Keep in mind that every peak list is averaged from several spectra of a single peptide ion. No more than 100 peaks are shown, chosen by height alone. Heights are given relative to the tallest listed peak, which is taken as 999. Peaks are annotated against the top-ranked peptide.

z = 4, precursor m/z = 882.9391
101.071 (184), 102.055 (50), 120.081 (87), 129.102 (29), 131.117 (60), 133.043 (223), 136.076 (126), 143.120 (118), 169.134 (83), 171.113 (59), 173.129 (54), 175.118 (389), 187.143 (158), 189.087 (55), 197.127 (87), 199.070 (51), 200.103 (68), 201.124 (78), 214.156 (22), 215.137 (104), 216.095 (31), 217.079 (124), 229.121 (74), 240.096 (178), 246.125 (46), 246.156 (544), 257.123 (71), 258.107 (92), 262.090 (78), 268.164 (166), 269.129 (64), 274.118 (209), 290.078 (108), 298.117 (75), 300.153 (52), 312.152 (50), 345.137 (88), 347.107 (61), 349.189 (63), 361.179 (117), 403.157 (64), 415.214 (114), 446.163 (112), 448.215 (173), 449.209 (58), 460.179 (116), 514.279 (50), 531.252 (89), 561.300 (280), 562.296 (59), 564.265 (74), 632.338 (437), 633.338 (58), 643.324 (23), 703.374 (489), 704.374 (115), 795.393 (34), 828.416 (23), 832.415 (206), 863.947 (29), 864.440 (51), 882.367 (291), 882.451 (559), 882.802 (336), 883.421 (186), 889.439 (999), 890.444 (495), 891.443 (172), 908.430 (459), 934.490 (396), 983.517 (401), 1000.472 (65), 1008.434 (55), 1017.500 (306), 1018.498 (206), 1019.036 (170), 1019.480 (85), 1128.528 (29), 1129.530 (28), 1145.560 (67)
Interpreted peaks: 175.118 = y1 +R, 246.156 = y2 +A, 361.179 = y3 +D, 448.215 = y4 +S, 561.300 = y5 +L, 632.338 = y6 +A, 703.374 = y7 +A, 832.415 = y8 +E, 889.439 = y9 +G, 415.214 = b4, 795.393 = b22+++, 216.095 = y4-NH3++, 564.265 = b10-H2O++, 983.517 = b18-H2O++, 1019.036 = b19-H2O++, 143.120 = internal AV-CO, 171.113 = internal AV, 173.129 = internal LS-CO, 201.124 = internal LS, 240.096 = internal EQ-H2O, 257.123 = internal QQ, 258.107 = internal EQ, 300.153 = internal VAE, 101.071 = imm Q, 102.055 = imm E, 133.043 = imm C(cam), 562.296 = y5 13C, 633.338 = y6 13C, 704.374 = y7 13C, 890.444 = y9 13C, 891.443 = y9 13C2
Peptide: TAEIENAKC(cam)QRAKLEAAVAEAEQQGEAALSDAR, 90%
Theoretical neutral mass: 3527.7274 Da
Backbone bonds with an ion: 11 of 32
Source protein: Keratin, type II cuticular Hb5 (KRT85, P78386)
Position in protein: 350-382
Taxon: Homo sapiens

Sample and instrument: The material is from Homo sapiens. Note that fragmentation was by HCD.